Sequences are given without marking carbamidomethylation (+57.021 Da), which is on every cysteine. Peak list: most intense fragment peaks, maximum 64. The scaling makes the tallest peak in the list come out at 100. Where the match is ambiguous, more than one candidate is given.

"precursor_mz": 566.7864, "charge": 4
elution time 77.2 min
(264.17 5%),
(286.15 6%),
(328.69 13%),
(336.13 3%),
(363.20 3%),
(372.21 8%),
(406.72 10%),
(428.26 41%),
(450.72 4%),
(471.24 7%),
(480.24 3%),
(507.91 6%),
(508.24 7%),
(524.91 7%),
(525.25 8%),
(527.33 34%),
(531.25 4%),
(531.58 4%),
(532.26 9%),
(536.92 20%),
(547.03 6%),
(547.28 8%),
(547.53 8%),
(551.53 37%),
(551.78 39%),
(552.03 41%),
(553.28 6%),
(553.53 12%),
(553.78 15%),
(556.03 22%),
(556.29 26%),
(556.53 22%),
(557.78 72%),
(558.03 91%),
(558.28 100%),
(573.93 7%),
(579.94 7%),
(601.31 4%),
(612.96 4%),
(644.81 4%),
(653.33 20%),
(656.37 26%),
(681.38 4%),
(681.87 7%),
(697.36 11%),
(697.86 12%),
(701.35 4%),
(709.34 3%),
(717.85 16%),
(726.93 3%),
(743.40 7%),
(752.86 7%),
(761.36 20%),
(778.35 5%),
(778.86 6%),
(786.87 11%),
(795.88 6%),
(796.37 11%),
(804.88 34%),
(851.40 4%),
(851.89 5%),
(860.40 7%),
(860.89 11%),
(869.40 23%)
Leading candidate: RATVVESSEK(carb)AYSEAHEISK [35%]
Observed mass: 2263.116 Da
Fragment annotation:
(264.17 5%) "b5^2",
(286.15 6%) "?",
(328.69 13%) "b6^2",
(336.13 3%) "?",
(363.20 3%) "b7-18^2",
(372.21 8%) "b7^2",
(406.72 10%) "b8-18^2",
(428.26 41%) "b4",
(450.72 4%) "y8^2",
(471.24 7%) "b9-18^2",
(480.24 3%) "b9^2",
(507.91 6%) "y13^3",
(508.24 7%) "y13^3 isotope",
(524.91 7%) "?",
(525.25 8%) "?",
(527.33 34%) "b5",
(531.25 4%) "?",
(531.58 4%) "?",
(532.26 9%) "y9^2",
(536.92 20%) "y14^3",
(547.03 6%) "?",
(547.28 8%) "?",
(547.53 8%) "?",
(551.53 37%) "?",
(551.78 39%) "?",
(552.03 41%) "?",
(553.28 6%) "?",
(553.53 12%) "?",
(553.78 15%) "?",
(556.03 22%) "?",
(556.29 26%) "?",
(556.53 22%) "?",
(557.78 72%) "?",
(558.03 91%) "?",
(558.28 100%) "?",
(573.93 7%) "?",
(579.94 7%) "y15^3",
(601.31 4%) "b11^2",
(612.96 4%) "y16^3",
(644.81 4%) "y11-17^2",
(653.33 20%) "y11^2",
(656.37 26%) "b6",
(681.38 4%) "?",
(681.87 7%) "?",
(697.36 11%) "?",
(697.86 12%) "?",
(701.35 4%) "?",
(709.34 3%) "?",
(717.85 16%) "y12^2",
(726.93 3%) "?",
(743.40 7%) "b7",
(752.86 7%) "y13-17^2",
(761.36 20%) "y13^2",
(778.35 5%) "?",
(778.86 6%) "?",
(786.87 11%) "?",
(795.88 6%) "y14-18^2",
(796.37 11%) "?",
(804.88 34%) "y14^2",
(851.40 4%) "?",
(851.89 5%) "?",
(860.40 7%) "y15-18^2",
(860.89 11%) "y15-17^2",
(869.40 23%) "y15^2"

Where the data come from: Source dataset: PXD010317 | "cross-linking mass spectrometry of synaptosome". The sample material stems from Mus musculus. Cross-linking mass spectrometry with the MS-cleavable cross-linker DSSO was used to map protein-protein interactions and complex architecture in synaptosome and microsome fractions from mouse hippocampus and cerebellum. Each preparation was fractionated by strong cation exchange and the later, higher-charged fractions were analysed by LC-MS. The sample: run type: fraction series; strain: C57BL/6; material: cerebellum; extract: synaptosome fraction; treatment: DSSO cross-linking; fraction: SCX fraction 19. Proteolysis was carried out with trypsin. Acquired on LTQ Orbitrap Elite with CID.